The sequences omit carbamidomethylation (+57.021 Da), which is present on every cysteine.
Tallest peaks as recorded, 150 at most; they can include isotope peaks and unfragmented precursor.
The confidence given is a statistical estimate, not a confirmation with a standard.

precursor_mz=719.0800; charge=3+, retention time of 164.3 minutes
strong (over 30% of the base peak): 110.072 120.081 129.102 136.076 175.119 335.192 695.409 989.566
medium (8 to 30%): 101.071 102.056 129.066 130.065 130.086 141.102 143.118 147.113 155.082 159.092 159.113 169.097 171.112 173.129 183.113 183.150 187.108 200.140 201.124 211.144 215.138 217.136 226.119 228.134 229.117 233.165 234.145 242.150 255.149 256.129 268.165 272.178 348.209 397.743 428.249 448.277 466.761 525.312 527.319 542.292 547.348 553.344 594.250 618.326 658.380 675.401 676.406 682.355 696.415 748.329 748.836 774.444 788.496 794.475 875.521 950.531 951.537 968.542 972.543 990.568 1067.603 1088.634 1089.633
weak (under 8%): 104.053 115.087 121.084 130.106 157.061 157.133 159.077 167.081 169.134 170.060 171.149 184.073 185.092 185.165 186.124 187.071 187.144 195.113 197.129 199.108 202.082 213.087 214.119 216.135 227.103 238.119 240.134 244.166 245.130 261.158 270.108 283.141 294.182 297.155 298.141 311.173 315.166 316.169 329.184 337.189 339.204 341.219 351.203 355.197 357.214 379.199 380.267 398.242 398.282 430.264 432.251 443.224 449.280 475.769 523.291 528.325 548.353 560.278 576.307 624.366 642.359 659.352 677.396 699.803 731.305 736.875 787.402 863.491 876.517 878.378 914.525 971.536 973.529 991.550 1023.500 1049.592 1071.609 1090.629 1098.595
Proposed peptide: VAKVEPAVSSVVNSIQVLTSK
Est. probability: 0.99
Modifications: none
Formula: C95H167N25O31
Bond coverage: 17 of 20
Measured neutral mass: 2154.218 Da
Order not fixed by the main ion series: V1-A2, K3-V4
Annotated peaks:
129.102  y1-H2O
695.409  b7
989.566  y9
335.192  y3
950.531  b10-H2O
675.401  y6
448.277  y4
147.113  y1
527.319  b5
1088.634  y10
397.743  b8^2
990.568  y9 iso1
696.415  b7 iso1
101.071  imm. Q
875.521  y8
547.348  y5
794.475  b8
234.145  y2
788.496  y7
102.056  imm. E
159.092  y3-H2O^2
171.112  b2
968.542  b10
1089.633  y10 iso1
143.118  a2
676.406  y6 iso1
130.086  y1-NH3
141.102  b3-H2O^2
348.209  b7^2
268.165  internal PAV
972.543  y9-NH3
658.380  y6-NH3
951.537  b10-H2O iso1
428.249  internal AKVE
1067.603  b11
341.219  internal IQV
315.166  internal NSI
329.184  internal SIQ
876.517  y8 iso1
398.242  b8^2 iso1
1071.609  y10-NH3
432.251  b9-H2O^2
443.224  internal NSIQ
130.106  y1-H2O iso1
430.264  y4-H2O
624.366  b6
863.491  b9-H2O
677.396  b7-H2O
311.173  internal SIQ-H2O
449.280  y4 iso1
216.135  y2-H2O
297.155  internal NSI-H2O
355.197  internal PAVS
475.769  b10-H2O^2
1049.592  b11-H2O
1090.629  y10 iso2
298.141  internal EPA
357.214  internal KVE
398.282  b4
339.204  b7-H2O^2
528.325  b5 iso1
548.353  y5 iso1
380.267  b4-H2O

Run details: The sample was taken from Homo sapiens. Digestion: trypsin. Dissociation method: HCD.